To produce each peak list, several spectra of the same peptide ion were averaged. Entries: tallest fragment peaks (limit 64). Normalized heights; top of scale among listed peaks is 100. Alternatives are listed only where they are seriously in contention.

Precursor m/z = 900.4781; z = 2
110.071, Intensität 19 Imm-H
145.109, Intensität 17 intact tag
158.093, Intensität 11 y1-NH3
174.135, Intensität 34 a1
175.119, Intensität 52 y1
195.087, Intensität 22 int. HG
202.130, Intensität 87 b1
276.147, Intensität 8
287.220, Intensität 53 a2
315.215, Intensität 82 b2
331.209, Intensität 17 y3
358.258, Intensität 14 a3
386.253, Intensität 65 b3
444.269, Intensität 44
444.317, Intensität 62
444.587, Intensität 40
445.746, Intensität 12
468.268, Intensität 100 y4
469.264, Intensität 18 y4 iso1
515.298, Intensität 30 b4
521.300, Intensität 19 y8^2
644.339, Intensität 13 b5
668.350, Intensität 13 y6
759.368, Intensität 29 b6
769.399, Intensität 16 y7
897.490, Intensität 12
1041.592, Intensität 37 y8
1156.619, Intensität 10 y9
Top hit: (+144.10)-GLAEEDK(+144.10)TAEHGVR [99%]
PTMs: an iTRAQ 4-plex tag on the N-terminus and an iTRAQ 4-plex tag on K7 | Elemental formula: C70[13C]6H126N22[15N]2O26 | Calculated monoisotopic mass: 1798.9417 Da | Residues whose order the peaks leave open: A9-E10, G12-V13

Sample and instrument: The biological material was derived from Arabidopsis thaliana. The data were collected using HCD fragmentation.